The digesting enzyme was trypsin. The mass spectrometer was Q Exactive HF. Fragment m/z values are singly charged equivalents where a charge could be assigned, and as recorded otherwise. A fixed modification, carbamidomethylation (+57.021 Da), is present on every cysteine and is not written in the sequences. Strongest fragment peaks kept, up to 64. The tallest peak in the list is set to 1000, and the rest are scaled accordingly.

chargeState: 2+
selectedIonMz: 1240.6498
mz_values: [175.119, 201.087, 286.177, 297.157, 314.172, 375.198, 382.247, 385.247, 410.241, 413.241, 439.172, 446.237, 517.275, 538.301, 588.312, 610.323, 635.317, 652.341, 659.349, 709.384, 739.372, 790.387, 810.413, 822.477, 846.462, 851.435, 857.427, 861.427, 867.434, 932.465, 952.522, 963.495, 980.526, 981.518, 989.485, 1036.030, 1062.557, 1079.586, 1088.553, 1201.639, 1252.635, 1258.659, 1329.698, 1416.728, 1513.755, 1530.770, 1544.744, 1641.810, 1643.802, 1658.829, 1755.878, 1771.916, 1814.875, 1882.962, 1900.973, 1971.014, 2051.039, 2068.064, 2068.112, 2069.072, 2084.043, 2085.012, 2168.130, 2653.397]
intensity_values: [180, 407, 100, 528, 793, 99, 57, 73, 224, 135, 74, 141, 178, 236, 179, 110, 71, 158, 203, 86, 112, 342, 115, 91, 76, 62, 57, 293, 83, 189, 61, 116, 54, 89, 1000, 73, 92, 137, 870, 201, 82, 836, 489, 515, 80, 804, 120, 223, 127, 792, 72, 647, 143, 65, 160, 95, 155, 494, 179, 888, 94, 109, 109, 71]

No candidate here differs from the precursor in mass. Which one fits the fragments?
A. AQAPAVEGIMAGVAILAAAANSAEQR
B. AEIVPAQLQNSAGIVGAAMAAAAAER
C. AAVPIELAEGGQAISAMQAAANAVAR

B, i.e. AEIVPAQLQNSAGIVGAAMAAAAAER.

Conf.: 0.99
Fragment matches:
  175.12 y1
  375.20 y3
  446.24 y4
  517.28 y5
  588.31 y6
  659.35 y7
  790.39 y8
  861.43 y9
  932.47 y10
  989.49 y11
  1088.55 y12
  1201.64 y13
  1258.66 y14
  1329.70 y15
  1416.73 y16
  1530.77 y17
  1658.83 y18
  1771.92 y19
  1971.01 y21
  2068.06 y22
  201.09 b2
  314.17 b3
  413.24 b4
  709.38 b7
  822.48 b8
  1513.76 y17-NH3
  1641.81 y18-NH3
  1882.96 y20-NH3
  2051.04 y22-NH3
  286.18 a3
  385.25 a4
  297.16 PAQ internal
  410.24 PAQL internal
  538.30 PAQLQ internal
  652.34 PAQLQN internal
  2069.07 y22 isotope